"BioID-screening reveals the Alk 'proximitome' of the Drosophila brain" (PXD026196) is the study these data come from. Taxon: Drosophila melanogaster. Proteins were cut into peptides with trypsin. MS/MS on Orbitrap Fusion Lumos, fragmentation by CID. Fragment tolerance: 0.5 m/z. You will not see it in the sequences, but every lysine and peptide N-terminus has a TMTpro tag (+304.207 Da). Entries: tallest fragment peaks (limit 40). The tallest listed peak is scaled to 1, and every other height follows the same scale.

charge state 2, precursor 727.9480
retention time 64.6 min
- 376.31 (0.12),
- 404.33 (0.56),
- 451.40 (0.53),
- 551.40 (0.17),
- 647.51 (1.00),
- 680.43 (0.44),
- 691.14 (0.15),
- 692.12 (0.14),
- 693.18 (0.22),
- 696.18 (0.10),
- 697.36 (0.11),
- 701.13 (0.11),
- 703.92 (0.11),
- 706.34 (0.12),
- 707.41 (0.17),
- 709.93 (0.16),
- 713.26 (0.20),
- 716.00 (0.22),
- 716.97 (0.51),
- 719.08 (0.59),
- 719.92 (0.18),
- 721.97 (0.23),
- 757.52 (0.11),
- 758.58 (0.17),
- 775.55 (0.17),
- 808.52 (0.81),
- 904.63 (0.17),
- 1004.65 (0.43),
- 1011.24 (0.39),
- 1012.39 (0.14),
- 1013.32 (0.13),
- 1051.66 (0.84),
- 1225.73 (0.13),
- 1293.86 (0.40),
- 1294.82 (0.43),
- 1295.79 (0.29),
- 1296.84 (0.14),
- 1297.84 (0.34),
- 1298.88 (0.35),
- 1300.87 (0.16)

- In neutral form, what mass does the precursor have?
  1453.881 Da, obtained as 2 × (m/z − 1.00728).

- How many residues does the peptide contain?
  Number of residues: 7.

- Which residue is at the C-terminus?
  Lysine [K].

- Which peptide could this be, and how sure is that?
  VFEQPVK [0.98]

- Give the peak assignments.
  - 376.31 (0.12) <a1+>,
- 404.33 (0.56) <b1+>,
- 451.40 (0.53) <y1+>,
- 551.40 (0.17) <b2+>,
- 647.51 (1.00) <y3+>,
- 680.43 (0.44) <b3+>,
- 691.14 (0.15) <none>,
- 692.12 (0.14) <none>,
- 693.18 (0.22) <none>,
- 696.18 (0.10) <none>,
- 697.36 (0.11) <none>,
- 701.13 (0.11) <none>,
- 703.92 (0.11) <none>,
- 706.34 (0.12) <none>,
- 707.41 (0.17) <none>,
- 709.93 (0.16) <none>,
- 713.26 (0.20) <none>,
- 716.00 (0.22) <none>,
- 716.97 (0.51) <none>,
- 719.08 (0.59) <parent-H2O++>,
- 719.92 (0.18) <none>,
- 721.97 (0.23) <none>,
- 757.52 (0.11) <y4-H2O+>,
- 758.58 (0.17) <y4-NH3+>,
- 775.55 (0.17) <y4+>,
- 808.52 (0.81) <b4+>,
- 904.63 (0.17) <y5+>,
- 1004.65 (0.43) <b6+>,
- 1011.24 (0.39) <none>,
- 1012.39 (0.14) <none>,
- 1013.32 (0.13) <none>,
- 1051.66 (0.84) <y6+>,
- 1225.73 (0.13) <none>,
- 1293.86 (0.40) <none>,
- 1294.82 (0.43) <none>,
- 1295.79 (0.29) <none>,
- 1296.84 (0.14) <none>,
- 1297.84 (0.34) <none>,
- 1298.88 (0.35) <none>,
- 1300.87 (0.16) <none>

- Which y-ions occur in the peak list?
  y1, y3, y4, y5 and y6.

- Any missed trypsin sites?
  Zero.

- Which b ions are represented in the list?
  b1, b2, b3, b4 and b6.